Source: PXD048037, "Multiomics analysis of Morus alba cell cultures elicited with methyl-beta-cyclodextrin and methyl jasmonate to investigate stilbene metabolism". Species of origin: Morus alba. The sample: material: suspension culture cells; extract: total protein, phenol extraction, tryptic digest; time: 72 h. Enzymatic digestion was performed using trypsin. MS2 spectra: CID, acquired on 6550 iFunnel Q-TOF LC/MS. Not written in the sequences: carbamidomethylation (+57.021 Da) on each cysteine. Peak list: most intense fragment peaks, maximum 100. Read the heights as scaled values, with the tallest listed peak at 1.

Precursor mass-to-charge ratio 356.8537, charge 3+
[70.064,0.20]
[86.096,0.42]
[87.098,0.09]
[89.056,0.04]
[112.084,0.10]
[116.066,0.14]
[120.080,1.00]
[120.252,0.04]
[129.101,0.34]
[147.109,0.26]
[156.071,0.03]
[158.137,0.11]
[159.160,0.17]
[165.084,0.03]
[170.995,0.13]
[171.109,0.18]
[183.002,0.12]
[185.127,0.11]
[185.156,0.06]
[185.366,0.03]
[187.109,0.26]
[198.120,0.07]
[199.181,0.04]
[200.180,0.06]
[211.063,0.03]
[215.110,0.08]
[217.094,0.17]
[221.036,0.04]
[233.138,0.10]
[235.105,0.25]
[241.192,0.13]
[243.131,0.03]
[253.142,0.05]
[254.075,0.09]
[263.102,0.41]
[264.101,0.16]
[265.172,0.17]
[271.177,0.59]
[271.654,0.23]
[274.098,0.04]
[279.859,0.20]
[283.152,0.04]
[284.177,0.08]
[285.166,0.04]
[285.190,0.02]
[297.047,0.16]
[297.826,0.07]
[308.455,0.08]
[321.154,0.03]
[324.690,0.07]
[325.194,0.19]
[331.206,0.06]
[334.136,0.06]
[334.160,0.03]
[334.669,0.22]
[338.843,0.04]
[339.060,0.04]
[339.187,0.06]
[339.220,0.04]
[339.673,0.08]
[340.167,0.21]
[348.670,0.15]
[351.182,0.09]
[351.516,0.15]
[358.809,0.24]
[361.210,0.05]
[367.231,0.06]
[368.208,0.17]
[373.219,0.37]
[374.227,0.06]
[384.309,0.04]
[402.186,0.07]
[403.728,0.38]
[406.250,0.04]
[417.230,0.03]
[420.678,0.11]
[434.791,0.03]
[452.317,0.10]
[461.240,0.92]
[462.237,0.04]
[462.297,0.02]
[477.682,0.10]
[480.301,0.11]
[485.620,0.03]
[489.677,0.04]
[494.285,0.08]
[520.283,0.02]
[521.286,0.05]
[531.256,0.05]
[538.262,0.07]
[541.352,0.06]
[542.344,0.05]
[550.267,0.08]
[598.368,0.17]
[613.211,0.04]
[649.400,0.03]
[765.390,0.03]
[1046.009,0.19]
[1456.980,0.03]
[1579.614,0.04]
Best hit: FDASKFPTR, 99%
Modified residues: none | Chemical formula: C49H73N13O14 | Measured neutral mass: 1067.539 Da | Stretches of unproven order: P7-R9
Assigned peaks: 120.08 F immonium; 461.24 y8^2; 263.10 b2; 403.73 y7^2; 373.22 y3; 187.11 y3^2; 235.11 a2; 70.06 P immonium; 368.21 y6^2; 348.67 b6^2; 351.18 precursor-NH3^3; 324.69 y5^2; 334.14 b3; 531.26 b5-H2O; 520.28 y4